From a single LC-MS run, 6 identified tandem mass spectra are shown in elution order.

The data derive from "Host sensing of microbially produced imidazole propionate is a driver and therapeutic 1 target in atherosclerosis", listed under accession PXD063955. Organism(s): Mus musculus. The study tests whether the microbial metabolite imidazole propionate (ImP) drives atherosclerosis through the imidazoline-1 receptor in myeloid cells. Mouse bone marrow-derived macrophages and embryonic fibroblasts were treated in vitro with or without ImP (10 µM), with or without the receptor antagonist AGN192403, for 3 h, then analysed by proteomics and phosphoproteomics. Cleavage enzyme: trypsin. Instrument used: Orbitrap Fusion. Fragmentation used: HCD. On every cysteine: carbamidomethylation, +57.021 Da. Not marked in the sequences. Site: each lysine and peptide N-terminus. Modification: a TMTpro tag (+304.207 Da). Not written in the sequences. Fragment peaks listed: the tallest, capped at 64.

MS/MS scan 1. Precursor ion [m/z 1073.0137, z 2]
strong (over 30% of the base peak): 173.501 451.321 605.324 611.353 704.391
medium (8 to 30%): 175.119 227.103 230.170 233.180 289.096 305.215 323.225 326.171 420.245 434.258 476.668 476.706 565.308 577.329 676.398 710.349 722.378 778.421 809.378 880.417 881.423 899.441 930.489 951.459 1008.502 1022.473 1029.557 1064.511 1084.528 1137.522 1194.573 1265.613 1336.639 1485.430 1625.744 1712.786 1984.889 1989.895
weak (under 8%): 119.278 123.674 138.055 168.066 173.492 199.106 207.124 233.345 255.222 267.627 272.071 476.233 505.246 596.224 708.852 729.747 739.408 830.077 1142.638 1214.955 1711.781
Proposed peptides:
#1 ESGCAAAGETEAAAATAFR	probable
Chemical formula: C82[13C]7H142N24[15N]2O33S | Mass error: -0.0 ppm | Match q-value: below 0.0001 | Measured neutral mass: 2144.013 Da | Stretches of unproven order: S2-A5, G8-E9, T10-E11, A15-F18
Assignments:
  175.12 y1
  305.22 tag ion
  434.26 b1
  565.31 y5
  778.42 y8
  809.38 b5
  880.42 b6
  881.42 b6 13C
  951.46 b7
  1008.50 y10
  1064.51 parent-NH3 2+
  1137.52 b9
  1194.57 y12
  1265.61 y13
  1336.64 y14
  1711.78 y18
  1712.79 y18 13C

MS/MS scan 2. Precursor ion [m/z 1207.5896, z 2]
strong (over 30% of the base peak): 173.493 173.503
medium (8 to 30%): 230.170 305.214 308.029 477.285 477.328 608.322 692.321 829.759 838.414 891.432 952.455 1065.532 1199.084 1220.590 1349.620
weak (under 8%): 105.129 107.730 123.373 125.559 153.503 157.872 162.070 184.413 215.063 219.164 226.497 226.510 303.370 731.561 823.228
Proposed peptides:
#1 SSETENIESLETVGECLGR	probable
Chemical formula: C92[13C]7H165N25[15N]2O40S | Mass error: +1.8 ppm | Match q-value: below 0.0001 | Measured neutral mass: 2413.165 Da | Stretches of unproven order: S1-E3, T4-E5, S9-E11, T12-R19
Assignments:
  305.21 tag ion
  608.32 b3
  838.41 b5
  891.43 y8
  952.46 b6
  1065.53 b7
  1199.08 parent-NH3 2+
  1220.59 y11
  1349.62 y12

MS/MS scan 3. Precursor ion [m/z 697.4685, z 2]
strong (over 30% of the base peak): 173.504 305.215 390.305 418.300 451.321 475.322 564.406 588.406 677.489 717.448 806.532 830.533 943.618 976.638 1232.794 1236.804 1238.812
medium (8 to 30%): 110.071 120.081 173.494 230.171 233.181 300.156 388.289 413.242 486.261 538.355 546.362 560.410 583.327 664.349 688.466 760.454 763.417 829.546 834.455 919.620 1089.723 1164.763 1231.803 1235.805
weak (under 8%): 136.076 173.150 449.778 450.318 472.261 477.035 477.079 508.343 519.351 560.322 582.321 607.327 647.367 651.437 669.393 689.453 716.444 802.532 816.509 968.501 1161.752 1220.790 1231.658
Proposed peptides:
#1 IGIEIIK	confident
Chemical formula: C53[13C]14H118N10[15N]4O16 | Mass error: +1.7 ppm | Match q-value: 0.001 | Measured neutral mass: 1392.922 Da | Stretches of unproven order: none
Assignments:
  300.16 internal-GIE
  305.22 tag ion
  390.31 a1
  413.24 internal-GIEI
  418.30 b1
  451.32 y1
  475.32 b2
  560.41 a3
  564.41 y2
  588.41 b3
  677.49 y3
  688.47 parent-H2O 2+
  689.45 a4
  717.45 b4
  806.53 y4
  830.53 b5
  919.62 y5
  943.62 b6
  976.64 y6

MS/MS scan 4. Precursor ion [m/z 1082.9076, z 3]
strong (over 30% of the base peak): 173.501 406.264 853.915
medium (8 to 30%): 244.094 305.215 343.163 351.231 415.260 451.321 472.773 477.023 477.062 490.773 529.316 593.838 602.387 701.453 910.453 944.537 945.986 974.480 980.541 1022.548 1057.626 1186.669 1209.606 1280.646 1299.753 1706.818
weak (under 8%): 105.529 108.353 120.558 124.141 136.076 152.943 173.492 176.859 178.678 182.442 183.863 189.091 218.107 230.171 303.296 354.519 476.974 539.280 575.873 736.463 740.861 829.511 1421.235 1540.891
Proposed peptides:
#1 TPVVQDLELGALPEEAAGGDEDREK	confident
Chemical formula: C127[13C]14H230N32[15N]4O50 | Mass error: +3.0 ppm | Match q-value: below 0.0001 | Measured neutral mass: 3245.701 Da | Stretches of unproven order: P2-V3, P13-E14, E15-A16, G18-D20, E21-D22, R23-E24
Assignments:
  244.09 internal-QD
  305.22 tag ion
  343.16 internal-VQD
  406.26 b1
  451.32 y1
  490.77 y5 2+
  539.28 y6-H2O 2+
  602.39 b3
  701.45 b4
  736.46 y3
  740.86 y11 2+
  829.51 b5
  853.92 y13 2+
  910.45 y14 2+
  944.54 b6
  945.99 y15 2+
  974.48 y16 2+
  980.54 y5
  1057.63 b7
  1186.67 b8
  1209.61 y8
  1280.65 y9
  1299.75 b9
  1421.24 y24 2+
  1540.89 b12
  1706.82 y13

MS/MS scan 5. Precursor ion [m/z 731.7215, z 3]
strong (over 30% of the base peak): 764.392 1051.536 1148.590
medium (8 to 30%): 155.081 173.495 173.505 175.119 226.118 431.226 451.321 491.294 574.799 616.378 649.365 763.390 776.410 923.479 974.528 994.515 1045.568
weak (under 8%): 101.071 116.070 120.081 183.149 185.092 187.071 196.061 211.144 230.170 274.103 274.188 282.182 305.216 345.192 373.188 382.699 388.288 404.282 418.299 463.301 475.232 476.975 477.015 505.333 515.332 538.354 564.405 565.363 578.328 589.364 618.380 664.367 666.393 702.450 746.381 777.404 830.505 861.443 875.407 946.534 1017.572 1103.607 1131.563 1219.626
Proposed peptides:
#1 WSADPLAPGAFCTQIVR	confident
Chemical formula: C93[13C]7H154N24[15N]2O27S | Mass error: +2.4 ppm | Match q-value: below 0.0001 | Measured neutral mass: 2192.143 Da | Stretches of unproven order: Q14-I15
Assignments:
  101.07 Imm-Q
  120.08 Imm-F
  155.08 internal-PG
  175.12 y1
  183.15 internal-PL-CO
  187.07 internal-AD
  211.14 internal-PL
  226.12 internal-APG
  274.10 internal-SAD
  274.19 y2
  282.18 internal-PLA
  305.22 tag ion
  373.19 internal-PGAF
  463.30 a1
  491.29 b1
  515.33 y4
  574.80 y10 2+
  578.33 b2
  616.38 y5
  649.37 b3
  746.38 b4-H2O
  764.39 b4
  776.41 y6
  861.44 b5
  923.48 y7
  946.53 a6
  974.53 b6
  994.52 y8
  1017.57 a7
  1045.57 b7
  1051.54 y9
  1131.56 y10-NH3
  1148.59 y10
  1219.63 y11

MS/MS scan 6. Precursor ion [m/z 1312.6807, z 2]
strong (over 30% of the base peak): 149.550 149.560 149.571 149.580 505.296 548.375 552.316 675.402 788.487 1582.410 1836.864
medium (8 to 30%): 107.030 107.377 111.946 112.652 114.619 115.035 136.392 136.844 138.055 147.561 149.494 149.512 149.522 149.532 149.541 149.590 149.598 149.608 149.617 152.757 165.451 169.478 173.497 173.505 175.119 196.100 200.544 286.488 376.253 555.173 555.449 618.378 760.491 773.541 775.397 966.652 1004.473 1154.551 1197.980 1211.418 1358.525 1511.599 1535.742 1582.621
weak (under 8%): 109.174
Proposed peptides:
#1 AELGIPLEEVDLNEMDYLTR	probable
Chemical formula: C109[13C]7H187N25[15N]2O39S | Mass error: +3.5 ppm | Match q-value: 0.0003 | Measured neutral mass: 2623.347 Da | Stretches of unproven order: P6-D11, L12-D16, Y17-T19
Assignments:
  175.12 y1
  376.25 b1
  505.30 b2
  552.32 y4
  618.38 b3
  675.40 b4
  760.49 a5
  788.49 b5
  1154.55 y9
  1836.86 y15